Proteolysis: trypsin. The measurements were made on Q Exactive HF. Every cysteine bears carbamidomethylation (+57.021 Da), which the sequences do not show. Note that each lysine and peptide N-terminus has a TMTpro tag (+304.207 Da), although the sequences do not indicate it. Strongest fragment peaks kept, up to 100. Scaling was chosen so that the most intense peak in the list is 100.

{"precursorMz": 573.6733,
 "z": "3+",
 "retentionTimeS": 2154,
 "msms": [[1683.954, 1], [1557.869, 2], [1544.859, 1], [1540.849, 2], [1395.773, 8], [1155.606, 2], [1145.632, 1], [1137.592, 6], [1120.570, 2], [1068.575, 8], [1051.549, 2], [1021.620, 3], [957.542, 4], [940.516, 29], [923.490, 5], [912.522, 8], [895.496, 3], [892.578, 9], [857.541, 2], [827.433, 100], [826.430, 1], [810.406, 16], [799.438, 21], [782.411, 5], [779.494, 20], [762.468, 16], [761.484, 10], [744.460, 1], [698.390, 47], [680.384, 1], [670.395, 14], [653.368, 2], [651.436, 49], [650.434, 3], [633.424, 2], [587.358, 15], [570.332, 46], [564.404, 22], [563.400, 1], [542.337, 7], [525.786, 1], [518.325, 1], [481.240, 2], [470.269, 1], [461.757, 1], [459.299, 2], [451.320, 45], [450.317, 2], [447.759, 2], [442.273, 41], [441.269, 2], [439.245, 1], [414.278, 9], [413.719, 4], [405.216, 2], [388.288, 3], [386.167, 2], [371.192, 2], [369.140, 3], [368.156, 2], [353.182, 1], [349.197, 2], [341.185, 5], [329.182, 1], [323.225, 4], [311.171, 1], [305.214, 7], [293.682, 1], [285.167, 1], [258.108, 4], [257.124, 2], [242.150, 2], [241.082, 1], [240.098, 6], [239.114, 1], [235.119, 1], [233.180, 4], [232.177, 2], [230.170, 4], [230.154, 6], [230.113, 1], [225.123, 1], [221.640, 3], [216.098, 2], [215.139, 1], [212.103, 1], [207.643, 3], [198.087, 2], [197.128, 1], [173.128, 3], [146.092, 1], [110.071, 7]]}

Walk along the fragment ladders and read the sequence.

Neutral mass 1717.998 Da (precursor m/z 573.6733, 3+).

y series | from C-terminus | start H2O + H+ (19.018):
y1 451.320: +432.302 = K(+304.21)
y2 564.404: +113.084 = L/I
y3 651.436: +87.032 = S
y4 779.494: +128.058 = Q
y5 892.578: +113.084 = L/I
y6 1021.620: +129.042 = E
Last y -> MH+ (whole peptide): 697.39 = a gap (residues unknown)

b-ion series, N-terminus onward, starting at 1.007 (a proton):
b1 442.273: +441.266 = H with the terminal +304.21
b2 570.332: +128.059 = Q
b3 698.390: +128.058 = Q
b4 827.433: +129.043 = E
b5 940.516: +113.083 = L/I
b6 1068.575: +128.059 = Q
b7 1155.606: +87.031 = S
From the last b ion to the whole peptide (MH+ - H2O): 545.39 = possibly K(+304.21) + L/I

Peptide: HQQELQSLK | calculated mass: 1717.997 Da. The ladders do not distinguish L from I.

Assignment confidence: 99%
Fragment assignments:
  110.07 immonium H
  198.09 internal QS-H2O
  216.10 internal QS
  221.64 b1^2
  230.11 internal QE-CO
  240.10 internal QE-H2O
  242.15 internal LQ
  257.12 internal QQ
  258.11 internal QE
  305.21 tag ion
  311.17 internal LQS-H2O
  329.18 internal LQS
  341.19 b3-NH3^2
  353.18 internal QEL-H2O
  368.16 internal QQE-H2O
  371.19 internal QEL
  386.17 internal QQE
  405.22 b4-H2O^2
  414.28 a1
  442.27 b1
  451.32 y1
  461.76 b5-H2O^2
  525.79 b6-H2O^2
  542.34 a2
  564.40 y2
  570.33 b2
  633.42 y3-H2O
  651.44 y3
  670.40 a3
  680.38 b3-H2O
  698.39 b3
  761.48 y4-H2O
  762.47 y4-NH3
  779.49 y4
  799.44 a4
  810.41 b4-NH3
  827.43 b4
  892.58 y5
  912.52 a5
  923.49 b5-NH3
  940.52 b5
  1021.62 y6
  1051.55 b6-NH3
  1068.58 b6
  1137.59 b7-H2O
  1155.61 b7